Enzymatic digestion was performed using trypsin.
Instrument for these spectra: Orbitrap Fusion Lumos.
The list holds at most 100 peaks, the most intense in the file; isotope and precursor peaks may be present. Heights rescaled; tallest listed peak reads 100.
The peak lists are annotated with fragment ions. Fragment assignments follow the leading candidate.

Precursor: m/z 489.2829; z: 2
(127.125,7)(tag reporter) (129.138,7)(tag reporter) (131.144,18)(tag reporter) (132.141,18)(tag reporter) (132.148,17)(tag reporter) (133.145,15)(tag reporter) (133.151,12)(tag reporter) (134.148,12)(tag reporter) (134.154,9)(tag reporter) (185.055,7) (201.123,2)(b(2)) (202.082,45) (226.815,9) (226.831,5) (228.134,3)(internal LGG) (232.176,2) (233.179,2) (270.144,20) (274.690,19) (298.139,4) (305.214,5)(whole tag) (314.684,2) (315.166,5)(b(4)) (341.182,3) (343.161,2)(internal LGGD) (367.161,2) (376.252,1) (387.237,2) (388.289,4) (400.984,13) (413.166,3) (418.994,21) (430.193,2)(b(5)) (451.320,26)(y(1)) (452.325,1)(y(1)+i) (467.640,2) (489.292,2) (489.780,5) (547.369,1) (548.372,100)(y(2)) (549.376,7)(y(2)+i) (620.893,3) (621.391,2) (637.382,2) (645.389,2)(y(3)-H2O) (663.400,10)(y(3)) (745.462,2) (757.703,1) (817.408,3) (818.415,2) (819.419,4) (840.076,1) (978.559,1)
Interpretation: SLGGDPK(+304.21) (confidence 95%)
Formula: C36[13C]7H73N9[15N]2O14 | Calculated monoisotopic mass: 976.5514 Da | Precursor error: -0.2 ppm | Explained intensity: 59% | Protein: Aconitate hydratase (acnA, Q6MIH9) | Protein positions: 108-114 | Neutral mass: 976.551 Da | Residues whose order the peaks leave open: S1-L2